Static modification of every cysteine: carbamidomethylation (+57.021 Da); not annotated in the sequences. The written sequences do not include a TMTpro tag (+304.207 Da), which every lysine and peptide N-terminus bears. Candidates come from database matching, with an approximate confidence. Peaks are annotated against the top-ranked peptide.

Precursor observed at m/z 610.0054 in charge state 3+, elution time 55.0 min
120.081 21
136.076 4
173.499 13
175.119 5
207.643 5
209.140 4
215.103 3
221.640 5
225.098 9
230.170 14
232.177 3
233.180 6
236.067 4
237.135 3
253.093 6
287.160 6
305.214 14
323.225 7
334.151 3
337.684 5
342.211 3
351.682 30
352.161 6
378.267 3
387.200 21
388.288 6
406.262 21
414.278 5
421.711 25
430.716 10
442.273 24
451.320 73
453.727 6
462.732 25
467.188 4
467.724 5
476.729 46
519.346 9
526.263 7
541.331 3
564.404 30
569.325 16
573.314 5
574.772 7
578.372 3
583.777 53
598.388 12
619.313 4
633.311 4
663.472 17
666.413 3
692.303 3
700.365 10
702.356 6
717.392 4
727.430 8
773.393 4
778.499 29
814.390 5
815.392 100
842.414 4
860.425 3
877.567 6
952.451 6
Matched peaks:
- y1, 451.32
- b3 2+, 351.68
- b5-H2O 2+, 421.71
- b1, 442.27
- F immonium, 120.08
- b4 2+, 387.20
- intact tag, 305.21
- y2, 598.39
- b5 2+, 430.72
- y3, 727.43
- b2 2+, 287.16
- b3, 702.36
- b1 2+, 221.64
- b2, 573.31
- a1, 414.28
- b5-H2O, 842.41
- b4, 773.39
- b5, 860.43
Ranking:
1) HMEASLQEFK (90%)
PTMs: only the fixed ones
Molecular formula: C69[13C]14H132N16[15N]4O23S
Precursor mass error: +5.3 ppm
Share of listed intensity explained: 34%
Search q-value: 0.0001
Source protein: Insulin-like growth factor-binding protein 5 (Igfbp5, P24594)
Protein positions: 194-203
Organism: Rattus norvegicus

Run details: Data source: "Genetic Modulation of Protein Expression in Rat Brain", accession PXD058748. The sample analysed here came from Rattus norvegicus. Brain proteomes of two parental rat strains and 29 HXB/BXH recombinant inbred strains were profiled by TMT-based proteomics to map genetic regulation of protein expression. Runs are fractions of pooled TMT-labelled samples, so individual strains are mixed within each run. The sample: material: whole brain. The digest was prepared with trypsin. The peptide ions were fragmented by HCD; the mass spectrometer was Orbitrap Fusion.